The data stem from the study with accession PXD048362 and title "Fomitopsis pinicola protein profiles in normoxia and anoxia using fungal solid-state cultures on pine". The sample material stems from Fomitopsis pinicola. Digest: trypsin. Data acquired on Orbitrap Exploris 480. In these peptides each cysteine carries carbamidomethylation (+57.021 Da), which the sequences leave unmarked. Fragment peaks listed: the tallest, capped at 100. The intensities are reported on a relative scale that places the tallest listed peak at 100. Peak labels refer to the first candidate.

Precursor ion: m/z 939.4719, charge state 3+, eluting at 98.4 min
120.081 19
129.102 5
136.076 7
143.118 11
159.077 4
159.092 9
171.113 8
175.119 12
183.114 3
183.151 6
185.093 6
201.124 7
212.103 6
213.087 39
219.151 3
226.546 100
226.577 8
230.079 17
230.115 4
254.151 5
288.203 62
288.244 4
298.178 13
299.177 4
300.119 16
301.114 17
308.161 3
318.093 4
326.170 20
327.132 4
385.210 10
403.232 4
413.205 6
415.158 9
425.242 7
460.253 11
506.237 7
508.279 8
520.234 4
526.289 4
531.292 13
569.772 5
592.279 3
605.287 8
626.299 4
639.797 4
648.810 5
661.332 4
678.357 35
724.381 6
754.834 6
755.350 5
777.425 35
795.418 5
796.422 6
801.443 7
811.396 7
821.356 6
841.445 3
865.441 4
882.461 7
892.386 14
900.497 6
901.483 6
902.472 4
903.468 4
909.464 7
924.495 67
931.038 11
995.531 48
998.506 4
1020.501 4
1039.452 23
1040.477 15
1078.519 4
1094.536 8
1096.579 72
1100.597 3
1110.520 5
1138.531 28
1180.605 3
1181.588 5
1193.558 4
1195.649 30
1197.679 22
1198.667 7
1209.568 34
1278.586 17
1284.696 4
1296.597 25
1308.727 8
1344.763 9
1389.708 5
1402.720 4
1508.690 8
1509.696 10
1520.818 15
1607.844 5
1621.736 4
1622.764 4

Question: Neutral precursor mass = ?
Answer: Multiplying (m/z − 1.00728) by 3 gives a neutral mass of 2815.394 Da.

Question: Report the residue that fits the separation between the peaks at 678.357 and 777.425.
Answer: The gap is 99.068, which matches valine (V), residue mass 99.068.

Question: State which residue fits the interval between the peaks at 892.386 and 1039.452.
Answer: A difference of 147.066 is observed; it matches phenylalanine (F), residue mass 147.068.

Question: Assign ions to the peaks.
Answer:
175.119  y(1) +R
288.203  y(2) +L
403.232  y(3) +D
460.253  y(4) +G
531.292  y(5) +A
678.357  y(6) +F
777.425  y(7) +V
924.495  y(8) +F
995.531  y(9) +A
1096.579  y(10) +T
1195.649  y(11) +V
1308.727  y(12) +I
1520.818  y(14) +PD
1607.844  y(15) +S
230.079  b(2) +ND
301.114  b(3) +A
415.158  b(4) +N
821.356  b(8)
892.386  b(9) +A
1039.452  b(10) +F
520.234  b(10)^2
1138.531  b(11) +V
569.772  b(11)^2
1209.568  b(12) +A
605.287  b(12)^2
1296.597  b(13) +S
648.810  b(13)^2
1508.690  b(15) +PD
754.834  b(15)^2
1020.501  b(20)^2
661.332  y(6)-NH3
795.418  y(15)-H2O^2
1278.586  b(13)-H2O
639.797  b(13)-H2O^2
143.118  internal VA-CO
159.077  internal AS
171.113  internal VA
183.114  internal VT-H2O
185.093  internal SP
201.124  internal VT
212.103  internal NP
213.087  internal PD
300.119  internal SPD
326.170  internal PDI
413.205  internal SPDI
425.242  internal PDIV
526.289  internal PDIVT
120.081  imm F
1509.696  b(15) isotope

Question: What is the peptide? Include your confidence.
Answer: NDANPATHAFVASPDIVTAFVFAGDLR [confident]

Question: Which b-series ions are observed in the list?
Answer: b2, b3, b4, b8, b9, b10, b11, b12, b13, b15 and b20.

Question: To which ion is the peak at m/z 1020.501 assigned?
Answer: Peak at m/z 1020.501, assigned b(20)^2: the first 20 residues (NDANPATHAFVASPDIVTAF), charge 2+.

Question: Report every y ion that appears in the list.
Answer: y1, y2, y3, y4, y5, y6, y7, y8, y9, y10, y11, y12, y14 and y15.

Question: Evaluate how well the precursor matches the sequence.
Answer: The error is +0.3 ppm relative to the theoretical m/z of 939.4716.